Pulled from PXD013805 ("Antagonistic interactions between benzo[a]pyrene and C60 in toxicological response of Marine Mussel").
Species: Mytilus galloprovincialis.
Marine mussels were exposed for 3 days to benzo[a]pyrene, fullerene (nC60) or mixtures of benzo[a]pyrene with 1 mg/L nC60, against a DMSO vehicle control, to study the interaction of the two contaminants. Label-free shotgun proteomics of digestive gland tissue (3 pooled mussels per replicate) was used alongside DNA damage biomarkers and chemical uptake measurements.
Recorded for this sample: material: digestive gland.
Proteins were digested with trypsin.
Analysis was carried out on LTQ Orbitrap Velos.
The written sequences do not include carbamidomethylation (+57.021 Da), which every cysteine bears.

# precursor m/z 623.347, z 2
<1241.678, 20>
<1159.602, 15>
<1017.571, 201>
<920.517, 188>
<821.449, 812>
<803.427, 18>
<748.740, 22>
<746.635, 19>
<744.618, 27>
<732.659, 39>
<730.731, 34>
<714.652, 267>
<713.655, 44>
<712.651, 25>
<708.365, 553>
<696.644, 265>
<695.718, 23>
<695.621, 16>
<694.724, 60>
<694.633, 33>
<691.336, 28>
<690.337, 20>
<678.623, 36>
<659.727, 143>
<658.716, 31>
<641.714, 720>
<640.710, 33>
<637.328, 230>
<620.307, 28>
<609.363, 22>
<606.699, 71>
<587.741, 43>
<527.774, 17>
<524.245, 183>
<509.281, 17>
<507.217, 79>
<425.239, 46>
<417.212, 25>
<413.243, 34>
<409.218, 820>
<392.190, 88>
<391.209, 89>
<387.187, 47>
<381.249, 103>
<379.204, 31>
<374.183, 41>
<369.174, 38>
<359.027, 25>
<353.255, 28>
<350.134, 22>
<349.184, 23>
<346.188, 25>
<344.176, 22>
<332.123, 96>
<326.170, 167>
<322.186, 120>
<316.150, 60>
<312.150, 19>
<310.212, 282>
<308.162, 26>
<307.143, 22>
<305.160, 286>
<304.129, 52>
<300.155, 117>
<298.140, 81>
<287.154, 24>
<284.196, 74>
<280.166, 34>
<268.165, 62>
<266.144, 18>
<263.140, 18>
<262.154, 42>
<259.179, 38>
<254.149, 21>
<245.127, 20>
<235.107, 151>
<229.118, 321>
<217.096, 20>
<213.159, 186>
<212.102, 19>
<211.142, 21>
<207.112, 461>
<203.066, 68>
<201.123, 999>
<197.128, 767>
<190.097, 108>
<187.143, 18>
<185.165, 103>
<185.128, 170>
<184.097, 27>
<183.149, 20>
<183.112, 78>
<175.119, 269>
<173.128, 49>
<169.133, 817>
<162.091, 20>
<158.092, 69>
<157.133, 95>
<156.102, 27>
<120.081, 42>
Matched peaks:
y1	175.119
y2	322.186
y3	409.218
y4	524.245
y5	637.328
y6	708.365
y7	821.449
y8	920.517
y9	1017.571
b2	229.118
b3	326.170
b4	425.239
b6	609.363
y1-NH3	158.092
y2-NH3	305.160
y3-H2O	391.209
y3-NH3	392.190
y4-NH3	507.217
y5-NH3	620.307
y6-NH3	691.336
b3-H2O	308.162
a2	201.123
internal LA-CO	157.133
internal PV-CO	169.133
internal LP-CO	183.149
internal LA	185.128
internal VL-CO	185.165
internal PV	197.128
internal DS	203.066
internal SF-CO	207.112
internal LP	211.142
internal VL	213.159
internal SF-H2O	217.096
internal SF	235.107
internal VLA	284.196
internal IDS-H2O	298.140
internal AID	300.155
internal LPV	310.212
internal IDS	316.150
internal DSF-H2O	332.123
internal DSF	350.134
internal PVLA	381.249
internal AIDS	387.187
immonium F	120.081
Possible peptides: {"DLPVLAIDSFR": "99%"}
Mods: none; Calculated mass: 1244.6765 Da; Bond coverage: 9 of 10; Species: Mytilus galloprovincialis; Neutral mass: 1244.679 Da; Order taken from the database: D1-L2